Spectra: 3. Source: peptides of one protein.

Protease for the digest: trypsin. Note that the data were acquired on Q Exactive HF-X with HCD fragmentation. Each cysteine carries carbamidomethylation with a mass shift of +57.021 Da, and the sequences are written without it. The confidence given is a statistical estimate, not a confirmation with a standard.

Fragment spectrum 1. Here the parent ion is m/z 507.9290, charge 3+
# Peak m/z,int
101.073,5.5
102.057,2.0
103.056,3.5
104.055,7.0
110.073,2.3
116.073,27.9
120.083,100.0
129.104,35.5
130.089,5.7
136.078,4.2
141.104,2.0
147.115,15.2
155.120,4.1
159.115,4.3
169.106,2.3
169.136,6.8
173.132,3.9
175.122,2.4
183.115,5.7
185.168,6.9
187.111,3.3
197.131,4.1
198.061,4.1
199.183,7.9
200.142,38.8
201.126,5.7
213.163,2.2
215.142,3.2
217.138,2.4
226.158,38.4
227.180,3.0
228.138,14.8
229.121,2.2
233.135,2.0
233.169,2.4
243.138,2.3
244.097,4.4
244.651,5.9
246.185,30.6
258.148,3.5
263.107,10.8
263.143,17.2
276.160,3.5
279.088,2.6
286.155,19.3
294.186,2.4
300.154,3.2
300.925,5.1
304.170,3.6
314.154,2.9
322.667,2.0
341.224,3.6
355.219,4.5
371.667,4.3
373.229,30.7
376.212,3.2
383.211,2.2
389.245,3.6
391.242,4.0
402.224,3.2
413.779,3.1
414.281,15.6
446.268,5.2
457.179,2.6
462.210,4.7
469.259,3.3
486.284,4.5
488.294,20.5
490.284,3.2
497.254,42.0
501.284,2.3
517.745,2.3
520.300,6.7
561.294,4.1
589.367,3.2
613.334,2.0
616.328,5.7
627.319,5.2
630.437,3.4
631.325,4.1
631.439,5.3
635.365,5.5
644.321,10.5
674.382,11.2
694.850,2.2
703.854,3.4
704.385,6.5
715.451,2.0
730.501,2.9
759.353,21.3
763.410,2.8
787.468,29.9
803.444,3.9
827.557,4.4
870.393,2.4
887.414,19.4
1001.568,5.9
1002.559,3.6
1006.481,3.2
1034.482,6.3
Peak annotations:
116.07,y1 +P
263.14,y2 +F
391.24,y3 +K
488.29,y4 +P
244.65,y4^2+
635.37,y5 +F
286.16,b2 +RE
383.21,b3 +P
497.25,b4 +N
644.32,b5 +F
322.67,b5^2+
759.35,b6 +D
887.41,b7 +Q
1034.48,b8 +F
517.75,b8^2+
703.85,b11^2+ +PKF
373.23,y3-H2O
314.15,b5-NH3^2+
371.67,b6-NH3^2+
870.39,b7-NH3
694.85,b11-H2O^2+
469.26,a4
616.33,a5
520.30,internal-FPKF
101.07,imm(Q)
102.06,imm(E)
120.08,imm(F)
Best candidate: REPNFDQFPKFP
Confidence: 99%
Probable second peptide in the scan: NILLDGLEK (2+, m/z 507.80): y1 147.12, b2 228.14, y2 276.16, b3 341.22, y3 389.25, y4 446.27, y5 561.29, y6 674.38, y7 787.47

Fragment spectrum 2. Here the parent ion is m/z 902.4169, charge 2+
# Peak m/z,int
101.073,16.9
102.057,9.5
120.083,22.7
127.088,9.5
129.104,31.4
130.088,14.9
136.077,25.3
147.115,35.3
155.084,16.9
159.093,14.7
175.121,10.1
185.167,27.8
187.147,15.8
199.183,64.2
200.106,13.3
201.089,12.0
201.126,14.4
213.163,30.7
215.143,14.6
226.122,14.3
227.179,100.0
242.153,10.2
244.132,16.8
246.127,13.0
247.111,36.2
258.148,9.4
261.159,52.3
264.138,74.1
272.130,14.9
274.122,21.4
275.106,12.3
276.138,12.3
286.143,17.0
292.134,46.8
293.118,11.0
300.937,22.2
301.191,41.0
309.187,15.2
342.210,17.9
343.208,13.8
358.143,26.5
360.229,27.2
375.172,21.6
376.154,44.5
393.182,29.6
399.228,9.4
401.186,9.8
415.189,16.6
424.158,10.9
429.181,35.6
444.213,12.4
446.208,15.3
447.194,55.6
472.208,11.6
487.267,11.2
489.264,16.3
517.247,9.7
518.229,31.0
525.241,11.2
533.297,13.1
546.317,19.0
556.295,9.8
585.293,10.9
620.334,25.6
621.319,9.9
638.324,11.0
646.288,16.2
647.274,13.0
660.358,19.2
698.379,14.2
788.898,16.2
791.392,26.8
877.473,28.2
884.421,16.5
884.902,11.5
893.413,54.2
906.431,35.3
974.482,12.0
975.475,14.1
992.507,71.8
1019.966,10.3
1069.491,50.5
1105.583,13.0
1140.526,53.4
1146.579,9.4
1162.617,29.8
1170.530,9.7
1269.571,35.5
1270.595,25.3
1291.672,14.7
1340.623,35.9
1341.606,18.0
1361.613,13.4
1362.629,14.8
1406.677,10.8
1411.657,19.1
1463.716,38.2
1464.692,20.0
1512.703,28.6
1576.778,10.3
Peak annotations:
147.12,y1 +K
261.16,y2 +N
360.23,y3 +V
546.32,y4 +W
660.36,y5 +N
791.39,y6 +M
906.43,y7 +D
1069.49,y8 +Y
1140.53,y9 +A
1269.57,y10 +E
1340.62,y11 +A
1411.66,y12 +A
1512.70,y13 +T
292.13,b2 +QY
393.18,b3 +T
129.10,y1-H2O
130.09,y1-NH3
244.13,y2-NH3
274.12,b2-H2O
275.11,b2-NH3
375.17,b3-H2O
376.15,b3-NH3
446.21,b4-H2O
447.19,b4-NH3
517.25,b5-H2O
518.23,b5-NH3
646.29,b6-H2O
647.27,b6-NH3
101.07,a1
264.14,a2
893.41,parent-H2O^2+
201.09,internal-AE
272.13,internal-AAE
102.06,imm(E)
136.08,imm(Y)
159.09,imm(W)
Best candidate: QYTAAEAYDMNWVNK
Confidence: 99%

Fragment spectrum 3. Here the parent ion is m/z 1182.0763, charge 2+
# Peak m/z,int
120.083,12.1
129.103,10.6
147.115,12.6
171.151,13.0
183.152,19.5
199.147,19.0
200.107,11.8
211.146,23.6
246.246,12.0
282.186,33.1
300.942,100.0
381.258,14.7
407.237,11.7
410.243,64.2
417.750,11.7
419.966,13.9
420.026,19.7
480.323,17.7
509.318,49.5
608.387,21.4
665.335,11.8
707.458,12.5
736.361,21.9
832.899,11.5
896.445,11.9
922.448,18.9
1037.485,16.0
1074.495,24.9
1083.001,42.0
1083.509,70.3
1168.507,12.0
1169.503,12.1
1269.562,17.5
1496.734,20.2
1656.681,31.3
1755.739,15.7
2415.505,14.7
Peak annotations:
147.12,y1 +K
407.24,y3 +M(+15.99)L
665.34,y5 +EE
736.36,y6 +A
922.45,y7 +W
1037.49,y8 +D
1168.51,y9 +M
1269.56,y10 +T
1656.68,y13 +EEE
1755.74,y14 +V
1083.00,y18^2+
199.15,b2 +VV
480.32,b5 +PLA
608.39,b6 +Q
707.46,b7 +V
129.10,y1-H2O
1074.50,y18-NH3^2+
171.15,a2
282.19,internal-PLA
410.24,internal-PLAQ
1083.51,y18^2+ isotope
1169.50,y9 isotope
Best candidate: VVPLAQVEEETMDWAEEM(+15.99)LK
Confidence: 99%

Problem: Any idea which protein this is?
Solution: 1,4-dihydroxy-2-naphthoyl-CoA synthase (menB, A0A1D2LP08, Brochothrix thermosphacta).

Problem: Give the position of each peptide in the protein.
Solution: QYTAAEAYDMNWVNK (177-191), VVPLAQVEEETMDWAEEMLK (192-211), REPNFDQFPKFP (262-273).

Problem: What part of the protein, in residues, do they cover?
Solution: 17% of the sequence (47 out of 273 residues).